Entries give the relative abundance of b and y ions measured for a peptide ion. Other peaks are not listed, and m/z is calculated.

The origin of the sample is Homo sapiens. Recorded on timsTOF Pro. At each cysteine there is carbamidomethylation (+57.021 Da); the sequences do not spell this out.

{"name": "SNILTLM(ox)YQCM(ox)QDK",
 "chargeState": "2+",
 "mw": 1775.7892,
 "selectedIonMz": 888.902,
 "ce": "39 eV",
 "mzs": [202.082,315.166,390.198,428.250,529.298,537.234,642.382,697.264,789.417,825.323,952.481,988.386,1135.422,1248.506,1349.553,1462.637],
 "intensities": [0.70,1.00,0.47,0.23,0.33,0.26,0.50,0.73,0.76,0.26,0.35,0.58,0.91,0.12,0.34,0.44],
 "label": ["b2","b3","y3","b4","b5","y4","b6","y5","b7","y6","b8","y7","y8","y9","y10","y11"]}

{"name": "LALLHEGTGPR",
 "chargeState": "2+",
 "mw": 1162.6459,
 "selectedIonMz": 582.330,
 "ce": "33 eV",
 "mzs": [272.172,298.213,329.193,411.297,430.241,487.262,548.355,616.305,677.398,734.420,753.364,835.467,866.448,892.489,979.532,989.541,1050.569],
 "intensities": [0.02,0.17,0.06,0.03,0.08,0.36,0.09,0.65,0.07,0.02,1.00,0.02,0.31,0.01,0.09,0.02,0.02],
 "label": ["y2","b3","y3","b4","y4","y5","b5","y6","b6","b7","y7","b8","y8","b9","y9","b10","y10"]}

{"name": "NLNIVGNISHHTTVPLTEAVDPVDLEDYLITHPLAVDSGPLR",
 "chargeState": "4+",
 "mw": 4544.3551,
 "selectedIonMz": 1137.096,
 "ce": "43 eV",
 "mzs": [228.134,442.277,455.261,512.793,529.309,554.330,611.351,644.336,650.841,701.365,725.394,750.900,799.426,838.478,855.968,906.492,925.510,948.497,971.013,1006.532,1024.579,1056.066,1112.086,1113.579,1160.613,1161.637,1162.106,1218.126,1267.661,1269.153,1303.179,1325.695,1367.700,1375.769,1401.723,1418.224,1447.730,1474.766,1500.792,1523.293],
 "intensities": [0.78,0.67,0.30,0.96,0.69,0.25,0.53,0.49,0.62,0.70,0.40,0.81,0.30,0.13,0.48,0.33,0.41,0.75,0.91,0.85,0.47,0.68,0.26,0.26,0.76,0.11,0.46,0.87,0.45,0.29,0.68,0.46,0.70,0.44,0.11,1.00,0.85,0.76,0.44,0.14],
 "label": ["b2","y4","b4","y10 2+","y5","b5","b6","y6","b12 2+","b13 2+","b7","b14 2+","b15 2+","b8","b16 2+","b17 2+","b9","y17 2+","b18 2+","b19 2+","y10","b20 2+","y20 2+","b21 2+","y21 2+","y11","b22 2+","y22 2+","y23 2+","b24 2+","y24 2+","b25 2+","y25 2+","y13","b13","y26 2+","b27 2+","y27 2+","b14","y28 2+"]}

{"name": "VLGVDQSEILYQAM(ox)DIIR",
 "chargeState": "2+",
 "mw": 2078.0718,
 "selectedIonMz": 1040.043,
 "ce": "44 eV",
 "mzs": [213.160,270.181,288.203,369.250,401.287,484.277,516.314,612.335,663.349,699.367,734.387,828.410,862.445,941.494,1025.508,1054.578,1138.593,1217.641,1251.677,1345.700,1380.719,1467.751,1595.810],
 "intensities": [0.39,0.52,0.29,0.94,0.20,0.39,0.65,0.73,0.44,0.90,1.00,0.84,0.68,0.48,0.46,0.42,0.24,0.46,0.21,0.11,0.25,0.07,0.15],
 "label": ["b2","b3","y2","b4","y3","b5","y4","b6","y5","b7","y6","b8","y7","b9","y8","b10","y9","b11","y10","b12","y11","y12","y13"]}

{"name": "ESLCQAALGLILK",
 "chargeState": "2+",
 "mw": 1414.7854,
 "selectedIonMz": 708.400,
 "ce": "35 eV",
 "mzs": [217.082,260.197,330.166,373.281,486.365,490.197,543.386,618.255,656.471,689.292,727.508,798.545,873.413,926.603,930.435,1043.519,1086.634,1199.718,1286.750],
 "intensities": [0.48,0.33,0.39,0.30,0.25,0.05,0.37,0.11,0.42,0.35,1.00,0.76,0.20,0.59,0.23,0.05,0.23,0.21,0.06],
 "label": ["b2","y2","b3","y3","y4","b4","y5","b5","y6","b6","y7","y8","b8","y9","b9","b10","y10","y11","y12"]}

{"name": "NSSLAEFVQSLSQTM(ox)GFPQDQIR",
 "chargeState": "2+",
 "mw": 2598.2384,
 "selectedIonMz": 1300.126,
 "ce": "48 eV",
 "mzs": [416.262,531.289,749.346,756.400,848.415,976.473,1063.505,1107.525,1208.573,1263.622],
 "intensities": [0.49,0.33,0.43,1.00,0.21,0.15,0.35,0.38,0.18,0.20],
 "label": ["y3","y4","b7","y6","b8","b9","b10","y9","y10","b12"]}

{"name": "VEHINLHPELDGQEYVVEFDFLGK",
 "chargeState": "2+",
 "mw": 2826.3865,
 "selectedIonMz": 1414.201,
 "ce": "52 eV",
 "mzs": [479.261,579.314,706.388,726.382,843.447],
 "intensities": [1.00,0.56,0.33,0.71,0.67],
 "label": ["b4","y5","b6","y6","b7"]}

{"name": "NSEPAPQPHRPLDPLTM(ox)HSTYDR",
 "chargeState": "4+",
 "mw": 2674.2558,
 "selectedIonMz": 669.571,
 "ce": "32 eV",
 "mzs": [331.125,554.257,618.788,641.289,778.348,781.369,976.476,1089.031,1237.598],
 "intensities": [0.26,0.31,0.69,0.50,0.36,0.34,0.60,1.00,0.09],
 "label": ["b3","y4","y10 2+","y5","y6","y13 2+","y16 2+","y18 2+","y21 2+"]}

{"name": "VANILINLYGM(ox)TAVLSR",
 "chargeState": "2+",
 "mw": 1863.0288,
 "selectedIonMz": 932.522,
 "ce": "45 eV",
 "mzs": [262.151,285.156,375.235,398.240,474.303,511.324,545.341,624.408,646.388,738.451,793.424,850.445,851.535,1013.508,1071.620,1126.593,1240.635,1353.719,1466.804],
 "intensities": [0.57,0.30,0.57,1.00,0.18,0.57,0.44,0.20,0.19,0.43,0.35,0.43,0.20,0.16,0.41,0.40,0.09,0.43,0.14],
 "label": ["y2","b3","y3","b4","y4","b5","y5","b6","y6","b7","y7","y8","b8","y9","b10","y10","y11","y12","y13"]}